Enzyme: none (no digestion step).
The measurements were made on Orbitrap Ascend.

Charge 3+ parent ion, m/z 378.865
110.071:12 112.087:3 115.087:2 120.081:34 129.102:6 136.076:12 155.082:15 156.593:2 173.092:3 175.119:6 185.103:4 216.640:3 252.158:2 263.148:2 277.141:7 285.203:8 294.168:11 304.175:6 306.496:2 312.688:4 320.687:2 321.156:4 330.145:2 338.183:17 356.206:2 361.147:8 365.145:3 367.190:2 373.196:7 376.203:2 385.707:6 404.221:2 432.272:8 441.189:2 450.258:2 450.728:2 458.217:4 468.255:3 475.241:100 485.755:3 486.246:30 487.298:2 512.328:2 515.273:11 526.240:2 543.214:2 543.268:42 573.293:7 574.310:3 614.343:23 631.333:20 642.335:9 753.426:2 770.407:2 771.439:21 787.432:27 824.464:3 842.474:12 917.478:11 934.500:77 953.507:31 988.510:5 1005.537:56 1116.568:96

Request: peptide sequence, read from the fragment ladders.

The precursor, m/z 378.865 with charge state 3+, has neutral mass 1133.573 Da.

y ladder as read from the C-terminus, with water plus a proton (19.018) as the base:
y2 338.183: +319.165 = maybe R + Y; order not shown
y3 475.241: +137.058 = H
y4 574.310: +99.069 = V
y5 631.333: +57.023 = G
y6 787.432: +156.099 = R
y7 934.500: +147.068 = F
y8 1005.537: +71.037 = A
Gap from the last y ion to MH+: 129.04 = E

These singly charged ions give only part of the sequence: EAFRGVH(319.165 Da).

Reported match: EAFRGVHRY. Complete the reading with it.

- RY: calculated 319.164, observed 319.165
Whole peptide: calculated 1133.573 Da, measured 1133.573.

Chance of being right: 99%
Ions assigned: {"y2": 338.183, "y3": 475.241, "y4": 574.310, "y5": 631.333, "y6": 787.432, "y6³⁺": 263.148, "y7": 934.500, "y8": 1005.537, "b8": 953.507, "y2-NH3": 321.156, "y3-NH3": 458.217, "y6-NH3": 770.407, "y6-NH3²⁺": 385.707, "y7-NH3": 917.478, "y8-NH3": 988.510, "b3-H2O": 330.145, "b4-H2O": 486.246, "b5-H2O": 543.268, "b6-H2O": 642.335, "b8-H2O²⁺": 468.255, "a2": 173.092, "internal HR": 294.168, "internal FR": 304.175, "internal RGVH": 450.258, "immonium H": 110.071, "immonium R-NH3": 112.087, "immonium F": 120.081, "immonium Y": 136.076}